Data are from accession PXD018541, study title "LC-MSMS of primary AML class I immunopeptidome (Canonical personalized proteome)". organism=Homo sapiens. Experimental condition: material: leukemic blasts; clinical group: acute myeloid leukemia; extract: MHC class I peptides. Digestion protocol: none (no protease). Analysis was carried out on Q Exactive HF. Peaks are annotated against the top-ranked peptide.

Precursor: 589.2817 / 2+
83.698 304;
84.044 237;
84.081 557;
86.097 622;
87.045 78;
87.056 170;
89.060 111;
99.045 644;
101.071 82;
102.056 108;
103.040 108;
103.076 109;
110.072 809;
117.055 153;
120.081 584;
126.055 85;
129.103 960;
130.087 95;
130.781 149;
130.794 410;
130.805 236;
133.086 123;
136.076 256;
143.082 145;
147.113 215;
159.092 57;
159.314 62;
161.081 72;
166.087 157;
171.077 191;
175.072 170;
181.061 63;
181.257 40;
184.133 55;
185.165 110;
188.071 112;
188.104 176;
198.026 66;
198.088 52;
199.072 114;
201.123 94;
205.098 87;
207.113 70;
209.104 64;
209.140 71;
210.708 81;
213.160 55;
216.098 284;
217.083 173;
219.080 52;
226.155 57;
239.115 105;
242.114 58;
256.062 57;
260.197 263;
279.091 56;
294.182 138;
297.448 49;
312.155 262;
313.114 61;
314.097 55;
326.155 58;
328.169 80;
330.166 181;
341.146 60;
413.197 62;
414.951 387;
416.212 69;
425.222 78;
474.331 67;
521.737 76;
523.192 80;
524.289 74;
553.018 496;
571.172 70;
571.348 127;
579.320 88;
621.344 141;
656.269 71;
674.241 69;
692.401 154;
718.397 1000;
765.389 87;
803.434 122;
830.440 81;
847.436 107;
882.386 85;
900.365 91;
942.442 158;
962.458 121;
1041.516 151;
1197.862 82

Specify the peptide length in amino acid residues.
The peptide is 10 residues long.

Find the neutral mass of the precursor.
The value is 1176.549 Da, the product of (m/z − 1.00728) and 2.

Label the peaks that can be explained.
147.113	y1 +K
294.182	y2 +F
524.289	y4 +MV
621.344	y5 +P
718.397	y6 +P
847.436	y7 +E
962.458	y8 +D
216.098	b2 +NT
129.103	y1-18
130.087	y1-17
198.088	b2-18
199.072	b2-17
313.114	b3-18
314.097	b3-17
87.056	a1
188.104	a2
326.155	internal PPM
328.169	internal PMV
425.222	internal PPMV
84.044	Imm-E-18
84.081	Imm-K-17
102.056	Imm-E
120.081	Imm-F

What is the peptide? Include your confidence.
1) NTDEPPMVFK - very high

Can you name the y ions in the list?
y1, y2, y4, y5, y6, y7 and y8.

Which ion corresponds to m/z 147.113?
The peak at m/z 147.113 is y1: the last residue (K), charge 1+.

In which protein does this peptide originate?
Ubiquitin carboxyl-terminal hydrolase 14 (USP14, P54578), residues 21 to 30.